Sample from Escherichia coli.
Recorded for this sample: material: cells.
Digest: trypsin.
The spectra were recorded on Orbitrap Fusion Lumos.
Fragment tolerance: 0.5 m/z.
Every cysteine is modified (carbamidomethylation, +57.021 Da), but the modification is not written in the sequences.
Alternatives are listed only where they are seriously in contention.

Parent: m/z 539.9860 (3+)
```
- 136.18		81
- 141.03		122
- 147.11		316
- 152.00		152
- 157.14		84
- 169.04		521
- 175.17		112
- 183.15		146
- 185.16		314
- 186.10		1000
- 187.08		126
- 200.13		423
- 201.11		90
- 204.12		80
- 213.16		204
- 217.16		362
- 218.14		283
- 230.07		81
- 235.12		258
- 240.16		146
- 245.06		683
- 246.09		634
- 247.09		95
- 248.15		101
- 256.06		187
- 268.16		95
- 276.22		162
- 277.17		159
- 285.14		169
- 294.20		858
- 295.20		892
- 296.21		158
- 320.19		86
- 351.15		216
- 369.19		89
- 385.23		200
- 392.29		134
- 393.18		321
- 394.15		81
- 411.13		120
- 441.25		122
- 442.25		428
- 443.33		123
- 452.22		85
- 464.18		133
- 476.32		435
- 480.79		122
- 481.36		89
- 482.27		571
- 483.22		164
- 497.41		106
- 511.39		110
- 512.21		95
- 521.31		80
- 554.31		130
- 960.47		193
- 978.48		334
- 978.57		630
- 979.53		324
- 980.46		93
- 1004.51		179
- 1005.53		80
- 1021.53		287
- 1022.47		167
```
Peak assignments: none
Candidate: no peptide assigned
Measured neutral mass: 1616.936 Da